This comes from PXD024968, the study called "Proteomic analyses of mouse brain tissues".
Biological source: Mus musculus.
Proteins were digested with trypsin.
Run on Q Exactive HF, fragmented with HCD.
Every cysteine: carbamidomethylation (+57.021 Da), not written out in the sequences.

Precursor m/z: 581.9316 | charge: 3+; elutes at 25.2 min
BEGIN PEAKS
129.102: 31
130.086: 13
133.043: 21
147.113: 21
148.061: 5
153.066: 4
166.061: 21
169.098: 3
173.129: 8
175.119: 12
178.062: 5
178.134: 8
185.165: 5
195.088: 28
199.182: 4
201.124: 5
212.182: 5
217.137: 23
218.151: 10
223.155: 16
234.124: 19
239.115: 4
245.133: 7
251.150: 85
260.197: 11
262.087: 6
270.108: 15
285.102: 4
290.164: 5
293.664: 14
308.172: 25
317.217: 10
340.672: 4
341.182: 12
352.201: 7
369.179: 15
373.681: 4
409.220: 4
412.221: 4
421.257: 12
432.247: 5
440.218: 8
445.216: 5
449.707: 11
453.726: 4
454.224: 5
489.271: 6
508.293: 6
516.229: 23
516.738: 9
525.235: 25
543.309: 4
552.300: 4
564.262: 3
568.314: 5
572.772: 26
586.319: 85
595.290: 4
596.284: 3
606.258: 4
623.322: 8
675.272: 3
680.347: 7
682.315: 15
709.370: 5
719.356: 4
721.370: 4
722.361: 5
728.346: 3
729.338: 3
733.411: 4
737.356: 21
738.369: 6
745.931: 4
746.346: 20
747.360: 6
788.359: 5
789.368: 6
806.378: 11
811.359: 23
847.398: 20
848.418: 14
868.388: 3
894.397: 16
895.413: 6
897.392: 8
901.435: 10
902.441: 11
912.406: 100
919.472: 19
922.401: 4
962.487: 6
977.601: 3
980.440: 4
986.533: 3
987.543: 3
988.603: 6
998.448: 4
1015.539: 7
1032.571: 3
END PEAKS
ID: GHIISDGGCTCPGDVAK [firm, 99%]
Modified residues: only the fixed ones
Molecular formula: C70H114N22O26S2
Monoisotopic mass: 1742.7716 Da
Matched intensity: 39%
Bonds covered: 15 of 16
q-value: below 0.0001
Neutral mass: 1742.773 Da
Order taken from the database: G1-H2
Fragment ions: 129.10 (y1-18) | 130.09 (y1-17) | 133.04 (imm(C(cam))) | 147.11 (y1) | 195.09 (b2) | 201.12 (y2-17) | 218.15 (y2) | 245.13 (y5(2+)) | 270.11 (internal-PGD) | 290.16 (b3-18) | 293.66 (y6(2+)) | 308.17 (b3) | 317.22 (y3) | 340.67 (b7(2+)) | 369.18 (b8(2+)) | 373.68 (y7(2+)) | 421.26 (b4) | 432.25 (y4) | 440.22 (internal-PGDVA) | 489.27 (y5) | 508.29 (b5) | 568.31 (y6-18) | 586.32 (y6) | 623.32 (b6) | 680.35 (b7) | 719.36 (b8-18) | 728.35 (y7-18) | 729.34 (y7-17) | 737.36 (b8) | 746.35 (y7) | 847.40 (y8) | 897.39 (b9) | 980.44 (b10-18) | 998.45 (b10)
Probable second peptide in the scan: LHTESGEFSR/2 at m/z 581.78, with 175.12 (y1) | 251.15 (b2) | 352.20 (b3) | 409.22 (y3) | 682.32 (y6) | 811.36 (y7) | 912.41 (y8)